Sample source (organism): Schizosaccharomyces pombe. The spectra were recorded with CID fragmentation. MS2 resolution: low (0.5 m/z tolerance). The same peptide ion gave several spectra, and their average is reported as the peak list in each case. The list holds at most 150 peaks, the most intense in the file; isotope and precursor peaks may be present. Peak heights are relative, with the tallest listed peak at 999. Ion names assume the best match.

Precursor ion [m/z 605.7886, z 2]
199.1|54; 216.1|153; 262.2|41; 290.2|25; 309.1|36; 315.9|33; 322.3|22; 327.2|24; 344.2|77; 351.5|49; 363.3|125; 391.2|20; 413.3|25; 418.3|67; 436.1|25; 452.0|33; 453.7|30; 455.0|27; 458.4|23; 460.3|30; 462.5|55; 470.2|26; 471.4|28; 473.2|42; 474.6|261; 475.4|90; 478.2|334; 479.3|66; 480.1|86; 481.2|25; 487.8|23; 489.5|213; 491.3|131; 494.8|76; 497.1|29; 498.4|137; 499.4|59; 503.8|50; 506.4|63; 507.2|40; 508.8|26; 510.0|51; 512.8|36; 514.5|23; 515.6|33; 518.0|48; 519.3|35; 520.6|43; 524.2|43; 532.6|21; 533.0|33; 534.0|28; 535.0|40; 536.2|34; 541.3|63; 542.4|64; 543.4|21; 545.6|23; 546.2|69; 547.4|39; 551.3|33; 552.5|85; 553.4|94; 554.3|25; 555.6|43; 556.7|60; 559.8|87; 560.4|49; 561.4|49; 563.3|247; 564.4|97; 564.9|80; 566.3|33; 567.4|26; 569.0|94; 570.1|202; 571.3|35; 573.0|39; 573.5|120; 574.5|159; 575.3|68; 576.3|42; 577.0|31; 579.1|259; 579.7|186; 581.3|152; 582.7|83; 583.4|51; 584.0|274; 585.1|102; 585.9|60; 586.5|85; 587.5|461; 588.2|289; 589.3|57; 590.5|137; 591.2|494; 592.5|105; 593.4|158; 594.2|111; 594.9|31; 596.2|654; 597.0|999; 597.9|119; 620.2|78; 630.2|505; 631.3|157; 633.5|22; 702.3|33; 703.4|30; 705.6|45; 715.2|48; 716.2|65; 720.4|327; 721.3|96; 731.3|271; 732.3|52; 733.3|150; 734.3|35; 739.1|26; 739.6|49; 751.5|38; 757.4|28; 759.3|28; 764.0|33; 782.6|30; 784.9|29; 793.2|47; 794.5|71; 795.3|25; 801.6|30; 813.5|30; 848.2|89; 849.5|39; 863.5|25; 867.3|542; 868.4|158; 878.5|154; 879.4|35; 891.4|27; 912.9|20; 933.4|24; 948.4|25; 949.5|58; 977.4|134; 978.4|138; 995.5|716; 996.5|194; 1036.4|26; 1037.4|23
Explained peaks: 262.2: y2 | 363.3: y3 | 478.2: y4 | 591.2: y5 | 720.4: y6 | 867.3: y7 | 995.5: y8 | 498.4: y8++ | 216.1: b2 | 344.2: b3 | 491.3: b4 | 620.2: b5 | 733.3: b6 | 949.5: b8 | 1036.4: b9 | 702.3: y6-H2O | 978.4: y8-NH3 | 199.1: b2-NH3 | 327.2: b3-NH3 | 473.2: b4-H2O | 597.0: parent-H2O++ | 479.3: y4 M+1 | 721.3: y6 M+1 | 734.3: b6 M+1 | 868.4: y7 M+1 | 996.5: y8 M+1
Proposed sequence: SQQFELDTSR (0.99)
Modified residues: none; Calculated monoisotopic mass: 1209.5626 Da; Backbone bonds with an ion: 8 of 9; Organism: Schizosaccharomyces pombe